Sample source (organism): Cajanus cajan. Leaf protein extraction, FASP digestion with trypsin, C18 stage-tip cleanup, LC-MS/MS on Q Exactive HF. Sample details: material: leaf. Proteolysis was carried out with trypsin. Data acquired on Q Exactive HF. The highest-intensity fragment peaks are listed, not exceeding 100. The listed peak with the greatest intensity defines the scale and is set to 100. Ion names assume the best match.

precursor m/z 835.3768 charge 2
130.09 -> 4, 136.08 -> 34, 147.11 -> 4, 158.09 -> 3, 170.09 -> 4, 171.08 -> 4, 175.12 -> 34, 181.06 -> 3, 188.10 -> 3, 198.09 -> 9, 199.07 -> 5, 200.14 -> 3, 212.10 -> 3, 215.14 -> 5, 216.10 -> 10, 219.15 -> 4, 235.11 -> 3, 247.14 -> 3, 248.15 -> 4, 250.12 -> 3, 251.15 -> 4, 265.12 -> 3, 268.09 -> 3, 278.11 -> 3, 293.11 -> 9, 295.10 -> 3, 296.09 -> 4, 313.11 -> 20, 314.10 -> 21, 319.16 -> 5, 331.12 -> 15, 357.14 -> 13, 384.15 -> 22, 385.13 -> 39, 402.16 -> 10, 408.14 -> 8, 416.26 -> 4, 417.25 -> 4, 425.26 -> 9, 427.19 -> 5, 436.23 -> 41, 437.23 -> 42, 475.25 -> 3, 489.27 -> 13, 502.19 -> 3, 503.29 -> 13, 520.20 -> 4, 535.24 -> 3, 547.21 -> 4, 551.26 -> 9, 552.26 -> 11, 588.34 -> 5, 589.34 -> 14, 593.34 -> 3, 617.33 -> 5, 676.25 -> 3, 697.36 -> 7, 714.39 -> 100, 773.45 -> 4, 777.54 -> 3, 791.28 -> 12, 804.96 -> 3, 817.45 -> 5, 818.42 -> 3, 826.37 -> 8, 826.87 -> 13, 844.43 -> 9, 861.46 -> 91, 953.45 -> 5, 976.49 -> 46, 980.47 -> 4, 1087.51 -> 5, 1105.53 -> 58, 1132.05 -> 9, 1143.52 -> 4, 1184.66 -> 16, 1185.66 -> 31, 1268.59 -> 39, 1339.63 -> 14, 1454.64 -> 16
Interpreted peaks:
ion	m/z
Y immonium	136.08
y1-NH3	158.09
y1	175.12
a2	188.10
b2-H2O	198.09
b2-NH3	199.07
int PN	212.10
b2	216.10
int AY	235.11
int YE-CO	265.12
int YE	293.11
b3-H2O	313.11
b3-NH3	314.10
b3	331.12
b4-H2O	384.15
b4-NH3	385.13
b4	402.16
int YED	408.14
y3	416.26
int PNSQ	427.19
y4	503.29
b5-H2O	547.21
y5	617.33
b6-H2O	676.25
y6-NH3	697.36
y6	714.39
b7-H2O	791.28
parent-H2O++	826.37
parent-NH3++	826.87
y7-NH3	844.43
y7	861.46
y8	976.49
y9-H2O	1087.51
y9	1105.53
y10	1268.59
y11	1339.63
y12	1454.64
Peptide: QSDAYEDFPNSQIR
Certainty: 0.99
Molecular formula: C71H104N20O27
Theoretical neutral mass: 1668.7380 Da
Cleavages seen: 11 of 13
Protein match: Dihydrolipoamide acetyltransferase component of pyruvate dehydrogenase complex (KK1_040363, A0A151R6Y4)
Location: 265-278
Organism: Cajanus cajan
Observed mass: 1668.739 Da
Stretches of unproven order: Q1-S2, Q12-I13